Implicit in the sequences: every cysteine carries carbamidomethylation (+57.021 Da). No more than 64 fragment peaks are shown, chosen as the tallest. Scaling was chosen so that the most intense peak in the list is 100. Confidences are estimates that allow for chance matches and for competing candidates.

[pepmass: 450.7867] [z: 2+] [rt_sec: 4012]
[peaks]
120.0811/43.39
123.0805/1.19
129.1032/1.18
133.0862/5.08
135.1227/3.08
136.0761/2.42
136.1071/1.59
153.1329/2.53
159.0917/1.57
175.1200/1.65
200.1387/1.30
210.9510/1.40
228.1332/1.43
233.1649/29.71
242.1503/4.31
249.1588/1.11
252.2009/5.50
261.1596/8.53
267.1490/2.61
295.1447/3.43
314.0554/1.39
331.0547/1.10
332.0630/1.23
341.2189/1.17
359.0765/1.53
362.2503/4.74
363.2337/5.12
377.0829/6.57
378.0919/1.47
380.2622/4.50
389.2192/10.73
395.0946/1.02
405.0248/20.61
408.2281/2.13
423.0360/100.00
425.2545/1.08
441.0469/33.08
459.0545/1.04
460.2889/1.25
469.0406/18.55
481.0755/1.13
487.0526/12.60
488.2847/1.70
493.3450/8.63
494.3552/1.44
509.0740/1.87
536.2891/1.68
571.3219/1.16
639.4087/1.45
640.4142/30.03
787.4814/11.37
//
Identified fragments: imm. F = 120.0811, y1-H2O = 135.1227, y1-NH3 = 136.1071, y1 = 153.1329, a2 = 233.1649, y2 = 252.2009, b2 = 261.1596, int(LQV) = 341.2189, y3-H2O = 362.2503, y3-NH3 = 363.2337, y3 = 380.2622, int(FLQ) = 389.2192, b3 = 408.2281, int(FLQV) = 488.2847, y4 = 493.3450, int(FFLQ) = 536.2891, y5 = 640.4142, y6 = 787.4814
Top hit: LFFLQVK[Label:13C(6)]
Assignment confidence: 99%
Mods: a heavy SILAC label on K7
Elemental formula: C40[13C]6H71N9O9
Cleavages seen: 6 of 6
Order not shown by the fragments: none

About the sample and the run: The analysed material came from Mus musculus. Sample conditions: material: liver; genotype: Acsf3 knockdown (sh-Acsf3); time: 21 hour; extract: anti-malonyl-lysine antibody enrichment; spike-in: heavy SILAC liver reference mix. Protease: trypsin. Setup: Orbitrap Exploris 480, HCD.